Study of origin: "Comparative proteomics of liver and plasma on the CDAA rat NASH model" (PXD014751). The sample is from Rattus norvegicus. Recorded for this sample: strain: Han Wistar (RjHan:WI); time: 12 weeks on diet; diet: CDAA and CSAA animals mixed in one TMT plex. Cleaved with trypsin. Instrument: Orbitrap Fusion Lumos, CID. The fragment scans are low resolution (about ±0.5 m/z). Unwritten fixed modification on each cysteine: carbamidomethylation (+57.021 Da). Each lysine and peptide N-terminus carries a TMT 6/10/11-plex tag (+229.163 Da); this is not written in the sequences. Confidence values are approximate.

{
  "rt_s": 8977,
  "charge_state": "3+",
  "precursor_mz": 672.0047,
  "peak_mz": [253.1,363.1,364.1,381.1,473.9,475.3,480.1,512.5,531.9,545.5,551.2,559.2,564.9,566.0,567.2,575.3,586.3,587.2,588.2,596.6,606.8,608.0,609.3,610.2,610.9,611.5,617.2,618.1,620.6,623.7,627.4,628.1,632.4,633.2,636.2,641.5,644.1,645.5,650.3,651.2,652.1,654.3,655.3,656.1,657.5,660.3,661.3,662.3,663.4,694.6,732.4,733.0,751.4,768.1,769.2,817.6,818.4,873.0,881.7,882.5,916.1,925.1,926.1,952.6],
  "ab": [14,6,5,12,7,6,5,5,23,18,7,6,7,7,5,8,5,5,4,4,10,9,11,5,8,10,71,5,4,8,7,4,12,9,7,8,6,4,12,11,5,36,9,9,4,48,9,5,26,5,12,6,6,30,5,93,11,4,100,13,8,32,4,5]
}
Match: HLEPENLSNAEAVQSF
Certainty: 0.99
Chemical formula: C85[13C]4H137N22[15N]O30 | Theoretical neutral mass: 2013.0006 Da | Intensity explained: 44% | Bond coverage: 9 of 15 | Source protein: Microsomal triglyceride transfer protein large subunit (Mttp, D4A1W8) | Measured neutral mass: 2012.992 Da | Cleavage: one end was not made by the enzyme | Stretches of unproven order: H1-E3, P4-L7, A10-E11
Fragment annotation:
- b14²⁺, 881.7
- b13²⁺, 817.6
- b15²⁺, 925.1
- b12²⁺, 768.1
- b7²⁺, 531.9
- y2, 253.1
- y3, 381.1
- b11²⁺, 732.4
- b9²⁺, 632.4
- b3, 609.3
- b15-H2O²⁺, 916.1
- b8²⁺, 575.3
- y5, 551.2
- y3-H2O, 363.1
- y7, 751.4
- b3 iso1, 610.2